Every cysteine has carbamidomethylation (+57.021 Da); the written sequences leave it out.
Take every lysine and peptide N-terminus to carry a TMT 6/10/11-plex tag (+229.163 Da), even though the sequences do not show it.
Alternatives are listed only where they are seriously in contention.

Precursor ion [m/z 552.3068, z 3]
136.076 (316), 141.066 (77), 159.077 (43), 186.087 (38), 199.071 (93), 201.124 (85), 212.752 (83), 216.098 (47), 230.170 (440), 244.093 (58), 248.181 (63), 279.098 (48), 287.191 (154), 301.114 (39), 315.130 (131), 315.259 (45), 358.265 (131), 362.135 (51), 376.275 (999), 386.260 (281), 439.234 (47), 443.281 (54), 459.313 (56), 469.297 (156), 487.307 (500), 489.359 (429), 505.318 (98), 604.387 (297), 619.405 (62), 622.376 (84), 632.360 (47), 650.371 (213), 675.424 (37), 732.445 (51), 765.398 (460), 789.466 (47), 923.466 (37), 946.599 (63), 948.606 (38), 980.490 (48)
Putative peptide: GVTYDTGGADIK
Probability: 0.99
Chemical formula: C67[13C]8H121N15[15N]2O24 | Theoretical neutral mass: 1653.8979 Da | Explained intensity: 86% | Backbone bonds with an ion: 11 of 11 | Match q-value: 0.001
Ions assigned:
136.076 316 immonium Y
141.066 77 int(TG-H2O)
159.077 43 int(TG)
186.087 38 int(GGA)
199.071 93 none
201.124 85 int(VT)
212.752 83 none
216.098 47 int(TGG)
230.170 440 cleaved tag
244.093 58 int(GAD)
248.181 63 none
279.098 48 int(YD)
287.191 154 b1+
301.114 39 int(GGAD)
315.130 131 none
315.259 45 none
358.265 131 a2+
362.135 51 none
376.275 999 y1+
386.260 281 b2+
439.234 47 none
443.281 54 none
459.313 56 a3+
469.297 156 b3-H2O+
487.307 500 b3+
489.359 429 y2+
505.318 98 none
604.387 297 y3+
619.405 62 none
622.376 84 a4+
632.360 47 b4-H2O+
650.371 213 b4+
675.424 37 y4+
732.445 51 y5+
765.398 460 b5+
789.466 47 y6+
923.466 37 b7+
946.599 63 none
948.606 38 none
980.490 48 b8+

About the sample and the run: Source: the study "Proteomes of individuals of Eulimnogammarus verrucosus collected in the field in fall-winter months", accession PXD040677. Sample details: organism: Eulimnogammarus verrucosus; material: whole body; setting: lake littoral, field collected. Proteins were subjected to digestion with trypsin. Instrument: Q Exactive HF. Processing: isotope clusters collapsed and converted to charge 1; other peaks left as measured.